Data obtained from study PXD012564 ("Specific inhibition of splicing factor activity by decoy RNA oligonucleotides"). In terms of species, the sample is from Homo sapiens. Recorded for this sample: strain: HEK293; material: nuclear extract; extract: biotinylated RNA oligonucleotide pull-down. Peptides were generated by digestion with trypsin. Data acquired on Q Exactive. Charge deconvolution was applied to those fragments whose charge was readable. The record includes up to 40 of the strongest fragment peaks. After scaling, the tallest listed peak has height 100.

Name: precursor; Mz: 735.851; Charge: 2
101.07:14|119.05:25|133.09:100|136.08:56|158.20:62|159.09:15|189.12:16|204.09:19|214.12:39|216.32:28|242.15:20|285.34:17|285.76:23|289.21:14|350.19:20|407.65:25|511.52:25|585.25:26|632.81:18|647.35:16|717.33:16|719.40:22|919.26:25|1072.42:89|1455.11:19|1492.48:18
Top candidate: LQLQEDDDDPLIG
Confidence: highly likely
Elemental formula: C62H99N15O26 | Bond coverage: 3 of 12 | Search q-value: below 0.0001 | From protein: Bis(5'-adenosyl)-triphosphatase ENPP4 (ENPP4, Q9Y6X5) | Organism: Homo sapiens | Stretches of unproven order: L1-Q2, L3-D9, P10-L11, I12-G13
Interpreted peaks:
m/z 1072.42: b(9)
m/z 242.15: b(2)
m/z 189.12: y(2)
m/z 101.07: immonium Q